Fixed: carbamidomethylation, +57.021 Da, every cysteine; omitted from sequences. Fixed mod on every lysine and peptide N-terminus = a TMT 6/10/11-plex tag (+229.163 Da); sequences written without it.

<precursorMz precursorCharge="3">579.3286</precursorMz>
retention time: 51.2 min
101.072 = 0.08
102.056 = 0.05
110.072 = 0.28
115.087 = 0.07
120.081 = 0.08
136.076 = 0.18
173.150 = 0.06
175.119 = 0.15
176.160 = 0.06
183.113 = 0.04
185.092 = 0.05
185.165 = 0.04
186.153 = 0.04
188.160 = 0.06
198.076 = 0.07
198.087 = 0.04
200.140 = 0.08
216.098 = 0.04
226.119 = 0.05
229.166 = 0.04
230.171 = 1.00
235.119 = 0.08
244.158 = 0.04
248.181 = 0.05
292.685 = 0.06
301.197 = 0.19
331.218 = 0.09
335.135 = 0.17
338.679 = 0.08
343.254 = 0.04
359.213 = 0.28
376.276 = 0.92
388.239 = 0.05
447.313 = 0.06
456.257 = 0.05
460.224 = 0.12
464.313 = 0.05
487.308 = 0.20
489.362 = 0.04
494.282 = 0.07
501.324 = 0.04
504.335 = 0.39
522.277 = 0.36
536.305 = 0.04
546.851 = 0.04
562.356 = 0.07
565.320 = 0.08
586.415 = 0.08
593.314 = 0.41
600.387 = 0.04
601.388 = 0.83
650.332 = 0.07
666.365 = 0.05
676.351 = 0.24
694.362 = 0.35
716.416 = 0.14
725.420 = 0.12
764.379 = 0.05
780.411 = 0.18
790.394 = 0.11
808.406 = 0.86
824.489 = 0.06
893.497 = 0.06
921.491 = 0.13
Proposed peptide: EYATNLVDPQK (confident)
Mods: only the fixed ones; Formula: C72[13C]8H128N16[15N]2O24; Calculated mass: 1734.9558 Da; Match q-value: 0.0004; Stretches of unproven order: none
Peak identities:
| m/z | ion |
|---|---|
| 376.28 | y1 |
| 504.34 | y2 |
| 601.39 | y3 |
| 301.20 | y3^2+ |
| 716.42 | y4 |
| 359.21 | b1 |
| 522.28 | b2 |
| 593.31 | b3 |
| 694.36 | b4 |
| 808.41 | b5 |
| 921.49 | b6 |
| 487.31 | y2-NH3 |
| 244.16 | y2-NH3^2+ |
| 292.69 | y3-NH3^2+ |
| 676.35 | b4-H2O |
| 790.39 | b5-H2O |
| 331.22 | a1 |
| 494.28 | a2 |
| 565.32 | a3 |
| 666.37 | a4 |
| 780.41 | a5 |
| 893.50 | a6 |
| 198.09 | internal TN-H2O |
| 216.10 | internal TN |
| 226.12 | internal PQ |
| 101.07 | immonium Q |
| 102.06 | immonium E |
| 136.08 | immonium Y |
| 230.17 | tag ion |

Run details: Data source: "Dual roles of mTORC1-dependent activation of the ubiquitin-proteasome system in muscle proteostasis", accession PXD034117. The sample material stems from Mus musculus. Sample conditions: material: skeletal muscle. The protease used was trypsin. The data come from Q Exactive HF.